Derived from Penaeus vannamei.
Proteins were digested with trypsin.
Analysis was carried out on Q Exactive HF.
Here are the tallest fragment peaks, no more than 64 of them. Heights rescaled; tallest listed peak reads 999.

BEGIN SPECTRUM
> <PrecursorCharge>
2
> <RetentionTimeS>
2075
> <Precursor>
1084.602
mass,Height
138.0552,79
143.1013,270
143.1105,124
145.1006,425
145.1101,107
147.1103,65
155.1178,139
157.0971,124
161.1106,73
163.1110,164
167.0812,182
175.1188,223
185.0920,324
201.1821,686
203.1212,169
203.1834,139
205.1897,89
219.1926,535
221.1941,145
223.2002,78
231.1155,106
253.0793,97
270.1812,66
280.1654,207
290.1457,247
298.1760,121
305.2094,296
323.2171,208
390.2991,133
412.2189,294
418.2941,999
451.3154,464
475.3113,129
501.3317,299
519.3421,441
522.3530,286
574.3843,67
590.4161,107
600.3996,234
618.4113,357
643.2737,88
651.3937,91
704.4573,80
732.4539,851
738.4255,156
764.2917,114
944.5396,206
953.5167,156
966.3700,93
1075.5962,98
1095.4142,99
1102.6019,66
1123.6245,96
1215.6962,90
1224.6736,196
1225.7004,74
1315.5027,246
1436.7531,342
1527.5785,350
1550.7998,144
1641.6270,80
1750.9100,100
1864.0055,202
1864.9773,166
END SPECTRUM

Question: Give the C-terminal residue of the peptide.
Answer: K (lysine).

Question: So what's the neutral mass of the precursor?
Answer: First m/z − 1.00728, then × 2: 2167.189 Da.

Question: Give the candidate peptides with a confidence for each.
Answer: (+304.21)-LTVNPDTGLSQSEAK(+304.21) (99%)

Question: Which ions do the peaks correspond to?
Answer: b1 (418.2941), b4 (732.4539), y1 (451.3154), b2 (519.3421), b3 (618.4113), y11 (1436.7531), b2-H2O (501.3317), cleaved tag (305.2094), internal-TVNP (412.2189), y2 (522.3530), b3-H2O (600.3996), b6 (944.5396), y9 (1224.6736), y4 (738.4255), y6 (953.5167), y12 (1550.7998), a1 (390.2991), a3 (590.4161), y14 (1750.9100), parent-H2O²⁺ (1075.5962), y8 (1123.6245), y3 (651.3937), b9 (1215.6962), a4 (704.4573), b8 (1102.6019)

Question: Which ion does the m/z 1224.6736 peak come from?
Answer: The m/z 1224.6736 peak is y9, meaning the last 9 residues (TGLSQSEAK), charge 1+.

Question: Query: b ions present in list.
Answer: b1, b2, b3, b4, b6, b8 and b9.

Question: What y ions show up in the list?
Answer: y1, y2, y3, y4, y6, y8, y9, y11, y12 and y14.